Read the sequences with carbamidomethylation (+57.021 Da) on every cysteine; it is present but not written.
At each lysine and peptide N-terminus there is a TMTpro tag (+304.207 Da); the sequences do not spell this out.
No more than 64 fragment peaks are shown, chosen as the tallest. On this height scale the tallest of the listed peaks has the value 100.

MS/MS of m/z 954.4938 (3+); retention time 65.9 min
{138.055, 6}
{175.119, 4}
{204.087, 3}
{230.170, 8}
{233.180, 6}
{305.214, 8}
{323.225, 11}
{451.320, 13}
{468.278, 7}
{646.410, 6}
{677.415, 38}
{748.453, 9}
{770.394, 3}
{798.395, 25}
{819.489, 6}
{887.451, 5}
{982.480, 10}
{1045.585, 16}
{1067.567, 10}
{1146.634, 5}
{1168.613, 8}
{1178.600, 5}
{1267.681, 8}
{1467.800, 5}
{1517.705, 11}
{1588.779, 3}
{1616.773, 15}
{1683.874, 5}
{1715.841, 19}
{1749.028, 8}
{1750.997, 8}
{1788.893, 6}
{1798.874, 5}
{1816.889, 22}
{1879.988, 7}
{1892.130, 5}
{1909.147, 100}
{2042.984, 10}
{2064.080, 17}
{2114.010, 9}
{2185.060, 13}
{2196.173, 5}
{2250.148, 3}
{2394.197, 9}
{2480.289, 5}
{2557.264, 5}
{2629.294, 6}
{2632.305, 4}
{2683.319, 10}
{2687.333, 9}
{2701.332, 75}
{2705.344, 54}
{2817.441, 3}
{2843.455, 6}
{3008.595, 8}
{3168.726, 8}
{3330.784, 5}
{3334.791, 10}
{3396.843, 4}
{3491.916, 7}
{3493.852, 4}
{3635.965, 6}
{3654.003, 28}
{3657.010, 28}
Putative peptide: YGSGEPSPVSETVVTPEAAPEK and a sodium ion in place of a proton (+21.982 Da), position not fixed by the fragments (prob. 0.90)
Neutral mass: 2860.460 Da
Fragment matches:
{138.055, 6} ?
{175.119, 4} ?
{204.087, 3} ?
{230.170, 8} ?
{233.180, 6} ?
{305.214, 8} tag ion
{323.225, 11} ?
{451.320, 13} y1
{468.278, 7} b1
{646.410, 6} ?
{677.415, 38} y3
{748.453, 9} y4
{770.394, 3} ?
{798.395, 25} b5
{819.489, 6} y5
{887.451, 5} ?
{982.480, 10} b7
{1045.585, 16} y7
{1067.567, 10} ?
{1146.634, 5} y8
{1168.613, 8} ?
{1178.600, 5} b9
{1267.681, 8} ?
{1467.800, 5} ?
{1517.705, 11} b12
{1588.779, 3} a13
{1616.773, 15} b13
{1683.874, 5} y13
{1715.841, 19} b14
{1749.028, 8} ?
{1750.997, 8} ?
{1788.893, 6} a15
{1798.874, 5} b15-H2O
{1816.889, 22} b15
{1879.988, 7} y15
{1892.130, 5} ?
{1909.147, 100} ?
{2042.984, 10} b17
{2064.080, 17} y17
{2114.010, 9} b18
{2185.060, 13} b19
{2196.173, 5} ?
{2250.148, 3} y19
{2394.197, 9} y21
{2480.289, 5} ?
{2557.264, 5} ?
{2629.294, 6} ?
{2632.305, 4} ?
{2683.319, 10} ?
{2687.333, 9} ?
{2701.332, 75} ?
{2705.344, 54} ?
{2817.441, 3} ?
{2843.455, 6} ?
{3008.595, 8} ?
{3168.726, 8} ?
{3330.784, 5} ?
{3334.791, 10} ?
{3396.843, 4} ?
{3491.916, 7} ?
{3493.852, 4} ?
{3635.965, 6} ?
{3654.003, 28} ?
{3657.010, 28} ?

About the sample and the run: The sample is from Rattus norvegicus. Experimental condition: material: hippocampus; time: aged (70 weeks old at start); tmt mix: ethanol gavage and water gavage rats; fraction: 14. The peptides come from proteins digested with trypsin. These spectra were measured on Q Exactive HF.